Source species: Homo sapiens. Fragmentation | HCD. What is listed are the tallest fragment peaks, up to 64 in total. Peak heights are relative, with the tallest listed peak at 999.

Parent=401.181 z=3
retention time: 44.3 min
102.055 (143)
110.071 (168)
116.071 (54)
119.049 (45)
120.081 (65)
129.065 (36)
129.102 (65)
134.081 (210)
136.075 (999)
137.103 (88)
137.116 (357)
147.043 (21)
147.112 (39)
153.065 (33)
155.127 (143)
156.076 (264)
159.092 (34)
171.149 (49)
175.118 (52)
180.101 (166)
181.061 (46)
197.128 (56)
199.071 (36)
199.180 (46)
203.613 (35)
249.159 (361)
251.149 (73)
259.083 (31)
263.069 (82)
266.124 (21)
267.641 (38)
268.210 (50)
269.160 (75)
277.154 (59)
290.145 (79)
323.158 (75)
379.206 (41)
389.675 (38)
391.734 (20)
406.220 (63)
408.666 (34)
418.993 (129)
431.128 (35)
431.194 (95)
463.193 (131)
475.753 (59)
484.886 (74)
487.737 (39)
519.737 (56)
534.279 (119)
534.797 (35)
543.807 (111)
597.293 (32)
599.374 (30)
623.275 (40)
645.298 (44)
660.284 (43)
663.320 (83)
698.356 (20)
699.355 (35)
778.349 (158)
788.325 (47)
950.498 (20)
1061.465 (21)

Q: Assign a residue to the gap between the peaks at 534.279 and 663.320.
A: A gap of 129.041 fits glutamate (E), residue mass 129.043.

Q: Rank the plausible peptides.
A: YLM(ox)DEGAHLH, 99%

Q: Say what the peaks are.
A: y(1) 156.076; y(2) 269.160; y(3) 406.220; y(3)++ 203.613; y(5) 534.279; y(5)++ 267.641; y(6) 663.320; y(7) 778.349; y(7)++ 389.675; y(8)++ 463.193; y(9)++ 519.737; b(2) 277.154; y(2)-H2O 251.149; y(6)-H2O++ 323.158; y(8)-CH4SO++ 431.194; y(9)-CH4SO++ 487.737; a(2) 249.159; int. GA 129.065; int. M(ox)D 263.069; int. GAH 266.124; int. GAHL 379.206; E immonium 102.055; H immonium 110.071; Y immonium 136.075

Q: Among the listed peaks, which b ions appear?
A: b2.

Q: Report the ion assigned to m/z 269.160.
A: Peak at m/z 269.160, assigned y(2): the last 2 residues (LH), charge 1+.